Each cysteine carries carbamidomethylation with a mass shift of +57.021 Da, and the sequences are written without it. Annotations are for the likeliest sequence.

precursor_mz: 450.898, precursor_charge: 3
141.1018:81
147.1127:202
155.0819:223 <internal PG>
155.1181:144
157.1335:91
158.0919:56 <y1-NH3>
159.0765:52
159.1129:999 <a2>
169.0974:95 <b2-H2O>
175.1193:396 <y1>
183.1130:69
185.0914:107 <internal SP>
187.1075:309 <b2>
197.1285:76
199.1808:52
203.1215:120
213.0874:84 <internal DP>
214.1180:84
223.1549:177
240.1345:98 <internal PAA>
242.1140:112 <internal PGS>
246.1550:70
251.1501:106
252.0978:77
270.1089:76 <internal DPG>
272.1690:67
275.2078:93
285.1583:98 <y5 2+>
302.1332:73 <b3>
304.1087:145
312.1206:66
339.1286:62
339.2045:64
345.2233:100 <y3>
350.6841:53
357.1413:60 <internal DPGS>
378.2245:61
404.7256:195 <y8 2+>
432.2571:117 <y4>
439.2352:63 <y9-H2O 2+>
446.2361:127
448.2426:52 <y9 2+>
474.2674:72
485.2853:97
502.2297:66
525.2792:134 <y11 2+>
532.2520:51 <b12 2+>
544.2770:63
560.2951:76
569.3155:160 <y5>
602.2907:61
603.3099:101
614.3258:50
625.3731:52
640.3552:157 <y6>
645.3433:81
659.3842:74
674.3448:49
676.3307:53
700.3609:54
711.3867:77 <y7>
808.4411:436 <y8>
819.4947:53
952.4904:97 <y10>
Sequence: SVDPGSPAAHSGLR - 0.99
PTMs: none; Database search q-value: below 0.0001; Source protein: Na(+)/H(+) exchange regulatory cofactor NHE-RF (NHERF2, G3N1L5); Protein's organism: Bos taurus; Observed mass: 1349.672 Da; Order taken from the database: S1-V2

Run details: Sample organism: Bos taurus. Conditions of this sample: material: anterior pituitary; time: 21 weeks of age. The digestion used trypsin. Mass spectrometer: Q Exactive HF. Fragmentation method: HCD.